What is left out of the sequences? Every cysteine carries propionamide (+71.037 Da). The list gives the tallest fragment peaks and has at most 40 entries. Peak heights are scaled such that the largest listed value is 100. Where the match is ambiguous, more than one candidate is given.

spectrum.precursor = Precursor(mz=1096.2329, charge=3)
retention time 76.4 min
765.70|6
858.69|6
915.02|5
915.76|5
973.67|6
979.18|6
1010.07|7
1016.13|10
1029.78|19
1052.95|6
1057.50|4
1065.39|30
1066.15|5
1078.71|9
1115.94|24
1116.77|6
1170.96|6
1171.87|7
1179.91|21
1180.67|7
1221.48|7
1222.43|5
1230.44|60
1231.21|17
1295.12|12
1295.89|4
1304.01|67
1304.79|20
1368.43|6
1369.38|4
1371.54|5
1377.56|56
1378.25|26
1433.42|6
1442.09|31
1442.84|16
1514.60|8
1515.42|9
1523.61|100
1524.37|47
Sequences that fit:
- LQYEFFTQTATQLADSVEKIEQAVGTGLAK - 99%
Theoretical neutral mass: 3285.6769 Da
Intensity explained: 67%
Cleavages seen: 15 of 29
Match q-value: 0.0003
Order not fixed by the main ion series: L1-Q2, A14-D15, S16-I20, E21-V24, G25-K30
What each peak is: y15++ = 765.70; y17++ = 858.69; y18++ = 915.02; y10 = 973.67; y19++ = 979.18; y28+++ = 1016.13; y20++ = 1029.78; b8 = 1057.50; y21++ = 1065.39; y22++ = 1115.94; y23++ = 1179.91; y24++ = 1230.44; y25-H2O++ or y25-NH3++ = 1295.12; y25++ = 1304.01; b24++ = 1371.54; y26++ = 1377.56; y27++ = 1442.09; y28++ = 1523.61

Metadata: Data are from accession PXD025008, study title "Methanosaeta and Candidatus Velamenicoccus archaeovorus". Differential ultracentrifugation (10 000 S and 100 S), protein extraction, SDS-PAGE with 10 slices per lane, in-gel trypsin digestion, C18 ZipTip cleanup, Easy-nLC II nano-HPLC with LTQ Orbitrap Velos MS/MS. Sample conditions: run type: fraction series; organism: Methanosaeta and Candidatus Velamenicoccus archaeovorus (enrichment culture); material: cells; medium: methanogenic medium with limonene as carbon source; fraction: gel slice 02. Digested with trypsin. Instrument and fragmentation method: LTQ Orbitrap Velos, CID. Fragments were measured at unit resolution, so match them within 0.5 m/z.